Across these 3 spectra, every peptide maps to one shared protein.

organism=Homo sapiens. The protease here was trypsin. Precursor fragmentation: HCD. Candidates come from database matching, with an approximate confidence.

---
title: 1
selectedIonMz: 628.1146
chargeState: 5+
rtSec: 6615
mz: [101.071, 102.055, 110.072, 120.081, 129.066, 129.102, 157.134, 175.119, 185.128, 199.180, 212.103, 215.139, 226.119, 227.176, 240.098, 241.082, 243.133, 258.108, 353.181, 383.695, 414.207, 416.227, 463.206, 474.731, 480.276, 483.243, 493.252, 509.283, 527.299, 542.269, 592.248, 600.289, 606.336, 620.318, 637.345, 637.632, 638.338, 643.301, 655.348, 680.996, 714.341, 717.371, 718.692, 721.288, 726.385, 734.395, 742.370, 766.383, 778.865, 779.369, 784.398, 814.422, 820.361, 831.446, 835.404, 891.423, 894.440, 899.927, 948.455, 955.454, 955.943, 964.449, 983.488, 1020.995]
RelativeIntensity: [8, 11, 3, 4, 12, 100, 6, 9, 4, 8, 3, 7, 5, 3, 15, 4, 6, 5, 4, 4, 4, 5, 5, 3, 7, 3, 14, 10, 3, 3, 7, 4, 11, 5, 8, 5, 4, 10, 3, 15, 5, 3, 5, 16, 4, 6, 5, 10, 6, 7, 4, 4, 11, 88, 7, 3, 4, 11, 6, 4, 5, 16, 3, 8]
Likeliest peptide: EQLRQEQALLEEIERHGEKVEEC(cam)QR
P(correct): 99%
Interpreted peaks: Q immonium at 101.071, a1 at 102.055, H immonium at 110.072, internal-AL-CO at 157.134, y1 at 175.119, internal-AL at 185.128, internal-LL-CO at 199.180, internal-LE-CO at 215.139, internal-LL at 227.176, b2-H2O at 240.098, b2-NH3 at 241.082, internal-LE at 243.133, b2 at 258.108, b3-H2O at 353.181, b6-H2O^2+ at 383.695, internal-RQE at 414.207, y3 at 463.206, y7^2+ at 474.731, b8-H2O^2+ at 483.243, b4-H2O at 509.283, b4 at 527.299, internal-RQEQ at 542.269, y4 at 592.248, y14^3+ at 600.289, b5-H2O at 637.345, y15^3+ at 643.301, b5 at 655.348, y16^3+ at 680.996, y11^2+ at 714.341, y17^3+ at 718.692, y5 at 721.288, y18^3+ at 742.370, b6-H2O at 766.383, y12^2+ at 778.865, y12^2+ M+1 at 779.369, b6 at 784.398, y6 at 820.361, y13^2+ at 835.404, y14-NH3^2+ at 891.423, b7-H2O at 894.440, y14^2+ at 899.927, y7 at 948.455, y15-H2O^2+ at 955.454, y15-NH3^2+ at 955.943, y15^2+ at 964.449, b8 at 983.488, y16^2+ at 1020.995

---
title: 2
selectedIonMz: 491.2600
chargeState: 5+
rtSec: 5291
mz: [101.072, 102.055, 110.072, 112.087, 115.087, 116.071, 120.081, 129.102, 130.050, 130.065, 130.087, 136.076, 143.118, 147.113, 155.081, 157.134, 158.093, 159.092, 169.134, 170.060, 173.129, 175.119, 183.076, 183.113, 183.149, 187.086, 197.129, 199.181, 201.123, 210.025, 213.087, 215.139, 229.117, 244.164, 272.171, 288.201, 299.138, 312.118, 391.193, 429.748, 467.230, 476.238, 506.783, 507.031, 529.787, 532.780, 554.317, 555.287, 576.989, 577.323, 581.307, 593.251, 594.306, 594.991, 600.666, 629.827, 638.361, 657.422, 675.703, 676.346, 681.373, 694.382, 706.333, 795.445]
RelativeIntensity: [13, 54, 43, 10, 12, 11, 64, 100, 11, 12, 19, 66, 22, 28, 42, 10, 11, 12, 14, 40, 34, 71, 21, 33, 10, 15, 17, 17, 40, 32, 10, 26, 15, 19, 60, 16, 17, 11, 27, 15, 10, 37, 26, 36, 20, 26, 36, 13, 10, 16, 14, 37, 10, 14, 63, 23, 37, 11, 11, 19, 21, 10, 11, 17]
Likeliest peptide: (pyro)-QAEVELASRVKAEAEAAREKQR
P(correct): 90%
Interpreted peaks: Q immonium at 101.072, E immonium at 102.055, R-NH3 immonium at 112.087, a2 at 155.081, y1-NH3 at 158.093, y1 at 175.119, b2 at 183.076, b3 at 312.118, y7^2+ at 429.748, y9^2+ at 529.787, y15^3+ at 576.989, y15^3+ M+1 at 577.323, y10^2+ at 594.306, y16^3+ at 600.666, y11^2+ at 629.827, y17^3+ at 638.361, y18^3+ at 681.373, b7-H2O at 706.333

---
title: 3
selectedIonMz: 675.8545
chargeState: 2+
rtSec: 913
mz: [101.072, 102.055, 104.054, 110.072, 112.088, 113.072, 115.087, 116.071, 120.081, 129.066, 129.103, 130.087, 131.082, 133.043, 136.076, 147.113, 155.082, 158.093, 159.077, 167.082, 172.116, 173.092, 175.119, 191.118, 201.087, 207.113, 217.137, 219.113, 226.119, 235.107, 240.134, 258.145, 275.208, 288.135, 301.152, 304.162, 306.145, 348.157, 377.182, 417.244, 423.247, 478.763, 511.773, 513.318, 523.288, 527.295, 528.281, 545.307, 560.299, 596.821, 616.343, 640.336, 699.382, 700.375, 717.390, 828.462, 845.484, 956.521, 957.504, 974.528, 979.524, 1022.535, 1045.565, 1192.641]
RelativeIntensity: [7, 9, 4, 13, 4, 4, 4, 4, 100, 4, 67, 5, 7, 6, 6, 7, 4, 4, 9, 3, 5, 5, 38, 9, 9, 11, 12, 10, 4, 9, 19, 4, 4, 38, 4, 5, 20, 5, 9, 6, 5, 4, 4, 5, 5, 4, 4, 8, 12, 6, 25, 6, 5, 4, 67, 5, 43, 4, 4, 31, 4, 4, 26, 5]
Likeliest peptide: ASFAEKTAQLER
P(correct): 99%
Interpreted peaks: Q immonium at 101.072, E immonium at 102.055, R-NH3 immonium at 112.088, F immonium at 120.081, a2 at 131.082, internal-TA-H2O at 155.082, y1-NH3 at 158.093, b2 at 159.077, internal-TA at 173.092, y1 at 175.119, internal-FA-CO at 191.118, internal-AE at 201.087, internal-SF-CO at 207.113, internal-FA at 219.113, internal-SF at 235.107, internal-EK-H2O at 240.134, internal-EK at 258.145, b3-H2O at 288.135, internal-TAQ at 301.152, y2 at 304.162, b3 at 306.145, internal-FAE at 348.157, b4 at 377.182, y3 at 417.244, y7^2+ at 423.247, y8-H2O^2+ at 478.763, y9^2+ at 523.288, y4-H2O at 527.295, y4-NH3 at 528.281, y4 at 545.307, y10^2+ at 596.821, y5 at 616.343, y11^2+ at 640.336, y6-H2O at 699.382, y6 at 717.390, y7-NH3 at 828.462, y7 at 845.484, y8-H2O at 956.521, y8-NH3 at 957.504, y8 at 974.528, y9 at 1045.565, y10 at 1192.641

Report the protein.
Plectin (PLEC, Q15149).